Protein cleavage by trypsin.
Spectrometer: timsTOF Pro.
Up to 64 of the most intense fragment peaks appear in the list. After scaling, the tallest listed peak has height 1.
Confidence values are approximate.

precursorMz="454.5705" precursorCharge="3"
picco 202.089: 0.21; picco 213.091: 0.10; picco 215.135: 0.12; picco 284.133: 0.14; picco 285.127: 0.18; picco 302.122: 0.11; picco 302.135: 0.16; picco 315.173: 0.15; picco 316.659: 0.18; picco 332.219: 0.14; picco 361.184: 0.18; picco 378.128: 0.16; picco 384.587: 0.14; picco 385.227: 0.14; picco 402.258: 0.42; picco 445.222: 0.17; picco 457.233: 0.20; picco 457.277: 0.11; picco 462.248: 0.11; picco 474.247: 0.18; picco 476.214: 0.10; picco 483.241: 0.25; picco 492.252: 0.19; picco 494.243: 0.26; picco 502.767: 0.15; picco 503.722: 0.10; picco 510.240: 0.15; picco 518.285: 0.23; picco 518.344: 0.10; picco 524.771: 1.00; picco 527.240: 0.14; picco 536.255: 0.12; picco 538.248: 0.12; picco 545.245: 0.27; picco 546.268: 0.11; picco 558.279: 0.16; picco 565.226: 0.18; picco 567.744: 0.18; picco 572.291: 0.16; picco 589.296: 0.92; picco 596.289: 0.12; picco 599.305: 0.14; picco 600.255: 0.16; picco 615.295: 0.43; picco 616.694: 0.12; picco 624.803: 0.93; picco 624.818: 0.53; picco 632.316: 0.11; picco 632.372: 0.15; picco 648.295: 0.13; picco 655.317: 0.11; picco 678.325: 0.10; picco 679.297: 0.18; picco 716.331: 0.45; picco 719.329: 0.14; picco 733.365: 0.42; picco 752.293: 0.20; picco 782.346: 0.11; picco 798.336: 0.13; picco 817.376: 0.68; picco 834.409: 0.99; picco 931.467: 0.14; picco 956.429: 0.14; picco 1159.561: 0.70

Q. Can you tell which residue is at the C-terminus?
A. Arginine, symbol R.

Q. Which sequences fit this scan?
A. IAETLTTDDARR
Conf.: very strong
Next best: none in contention

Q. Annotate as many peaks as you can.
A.
| m/z | ion |
|---|---|
| 302.135 | AET internal |
| 316.659 | y5(2+) |
| 385.227 | y3-NH3 |
| 402.258 | y3 |
| 474.247 | y8(2+) |
| 524.771 | y9(2+) |
| 589.296 | y10(2+) |
| 615.295 | y5-NH3 |
| 624.818 | y11(2+) |
| 632.316 | y5 |
| 716.331 | y6-NH3 |
| 733.365 | y6 |
| 817.376 | y7-NH3 |
| 834.409 | y7 |
| 1159.561 | y10-H2O |

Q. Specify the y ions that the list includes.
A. y3, y5, y6, y7, y8, y9, y10 and y11.

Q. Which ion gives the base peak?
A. The peak at m/z 524.771 is y9(2+): the last 9 residues (TLTTDDARR), charge 2+.